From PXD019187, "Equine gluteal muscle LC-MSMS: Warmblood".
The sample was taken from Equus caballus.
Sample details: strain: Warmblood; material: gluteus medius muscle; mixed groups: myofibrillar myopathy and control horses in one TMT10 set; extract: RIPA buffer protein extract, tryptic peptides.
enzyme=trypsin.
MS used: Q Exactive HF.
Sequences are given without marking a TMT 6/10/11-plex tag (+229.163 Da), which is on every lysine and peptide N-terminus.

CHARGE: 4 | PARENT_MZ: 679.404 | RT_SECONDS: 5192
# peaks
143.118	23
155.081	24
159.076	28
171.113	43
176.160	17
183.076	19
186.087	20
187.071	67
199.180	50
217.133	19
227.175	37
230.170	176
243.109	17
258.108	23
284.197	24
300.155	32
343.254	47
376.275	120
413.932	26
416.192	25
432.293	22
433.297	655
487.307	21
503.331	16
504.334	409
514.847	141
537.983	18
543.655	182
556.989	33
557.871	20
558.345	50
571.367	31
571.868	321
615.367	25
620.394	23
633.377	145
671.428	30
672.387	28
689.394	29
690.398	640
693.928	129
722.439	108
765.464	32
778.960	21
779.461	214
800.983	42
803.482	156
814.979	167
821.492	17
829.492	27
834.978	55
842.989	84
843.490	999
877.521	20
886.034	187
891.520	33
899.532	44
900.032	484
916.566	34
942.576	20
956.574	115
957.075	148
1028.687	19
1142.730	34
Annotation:
376.275 y1
433.297 y2
504.334 y3
633.377 y4
690.398 y5
803.482 y6
916.566 y7
343.254 b1
487.307 b3
558.345 b4
671.428 b5
1028.687 b6
514.847 b6++
1142.730 b7
571.868 b7++
620.394 b8++
693.928 b9++
722.439 b10++
779.461 b11++
814.979 b12++
843.490 b13++
900.032 b14++
956.574 b15++
615.367 y4-H2O
672.387 y5-H2O
899.532 y7-NH3
834.978 b13-NH3++
891.520 b14-NH3++
143.118 internal GL-CO
159.076 internal SA
171.113 internal GL
186.087 internal NA
187.071 internal GE
199.180 internal LL-CO
227.175 internal LL
243.109 internal GNA
258.108 internal GEA
284.197 internal GLL
300.155 internal LGE
416.192 internal NPFG
230.170 tag ion
957.075 b15++ iso1
Top hit: LGSALKNPFGNAGLLLGEAGK - 0.99
Monoisotopic mass: 2713.6099 Da
Protein match: Very long-chain specific acyl-CoA dehydrogenase, mitochondrial (ACADVL, A0A3Q2H2J1)
Precursor neutral mass: 2713.587 Da
Residues the ladder does not order: G2-S3